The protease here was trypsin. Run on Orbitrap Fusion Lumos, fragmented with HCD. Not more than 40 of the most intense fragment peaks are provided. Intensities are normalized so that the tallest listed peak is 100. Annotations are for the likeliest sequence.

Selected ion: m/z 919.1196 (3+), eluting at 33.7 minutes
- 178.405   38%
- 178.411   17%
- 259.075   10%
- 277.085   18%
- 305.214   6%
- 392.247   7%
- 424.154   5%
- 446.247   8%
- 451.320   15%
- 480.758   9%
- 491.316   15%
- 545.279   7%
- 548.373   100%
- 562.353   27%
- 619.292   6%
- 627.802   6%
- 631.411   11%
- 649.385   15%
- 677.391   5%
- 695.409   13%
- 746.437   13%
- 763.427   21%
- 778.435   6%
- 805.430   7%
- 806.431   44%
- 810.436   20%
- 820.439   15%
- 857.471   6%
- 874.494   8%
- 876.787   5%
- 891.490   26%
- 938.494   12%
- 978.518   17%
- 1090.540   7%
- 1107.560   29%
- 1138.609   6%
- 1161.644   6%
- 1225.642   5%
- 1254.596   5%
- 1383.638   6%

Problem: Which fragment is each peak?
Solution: 451.320 -> y1; 548.373 -> y2; 695.409 -> y3; 810.436 -> y4; 938.494 -> y5; 1138.609 -> y7; 1225.642 -> y8; 392.247 -> b1; 491.316 -> b2; 562.353 -> b3; 649.385 -> b4; 763.427 -> b5; 891.490 -> b6; 978.518 -> b7; 1107.560 -> b8; 1254.596 -> b9; 1383.638 -> b10; 631.411 -> y3-CH4SO; 746.437 -> y4-CH4SO; 874.494 -> y5-CH4SO; 1161.644 -> y8-CH4SO; 1090.540 -> b8-NH3; 259.075 -> int. EM[+15.9949]-H2O; 277.085 -> int. EM[+15.9949]; 424.154 -> int. M[+15.9949]EF; 305.214 -> whole tag

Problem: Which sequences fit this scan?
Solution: [+304.2071]-SVASNQSEM[+15.9949]EFSSLQDM[+15.9949]PK[+304.2071], near certain

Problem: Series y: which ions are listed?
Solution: y1, y2, y3, y4, y5, y7 and y8.